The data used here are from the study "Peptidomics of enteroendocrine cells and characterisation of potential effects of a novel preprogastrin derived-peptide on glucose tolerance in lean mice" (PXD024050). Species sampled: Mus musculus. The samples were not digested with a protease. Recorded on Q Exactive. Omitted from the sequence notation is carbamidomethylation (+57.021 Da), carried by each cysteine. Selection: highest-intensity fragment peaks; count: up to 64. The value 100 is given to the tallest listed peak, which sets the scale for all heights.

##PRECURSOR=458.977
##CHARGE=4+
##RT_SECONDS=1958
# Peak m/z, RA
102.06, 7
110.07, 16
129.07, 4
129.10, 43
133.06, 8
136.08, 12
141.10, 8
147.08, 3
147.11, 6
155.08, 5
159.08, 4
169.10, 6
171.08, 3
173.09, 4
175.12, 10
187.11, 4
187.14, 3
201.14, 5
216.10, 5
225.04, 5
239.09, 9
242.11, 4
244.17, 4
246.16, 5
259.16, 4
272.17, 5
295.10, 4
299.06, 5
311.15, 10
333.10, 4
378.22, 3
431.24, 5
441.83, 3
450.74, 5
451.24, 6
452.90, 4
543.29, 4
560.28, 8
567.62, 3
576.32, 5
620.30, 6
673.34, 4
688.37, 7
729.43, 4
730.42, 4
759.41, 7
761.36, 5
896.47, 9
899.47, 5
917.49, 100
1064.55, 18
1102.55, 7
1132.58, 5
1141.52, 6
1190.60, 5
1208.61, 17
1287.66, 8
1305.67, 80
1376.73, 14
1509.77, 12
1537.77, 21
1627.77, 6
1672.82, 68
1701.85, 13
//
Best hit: TNGSPAPGSPAHAKGQEAR
Match confidence: probable
Elemental formula: C75H121N27O27
Cleavages seen: 10 of 18
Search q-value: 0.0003
Source protein: 55 kDa erythrocyte membrane protein (Mpp1, P70290)
Residues: 49-67
Observed mass: 1831.879 Da
Residues the ladder does not order: T1-N2, G3-A6, G8-S9, P10-A11, G15-E17
Peak labels: y13 = 1305.67, y10 = 1064.55, y12 = 1208.61, imm. H = 110.07, y1 = 175.12, y8 = 896.47, y5 = 560.28, y13-H2O = 1287.66, y6 = 688.37, y7 = 759.41, imm. E = 102.06, y2 = 246.16, b2 = 216.10, y12-H2O = 1190.60, int GSP = 242.11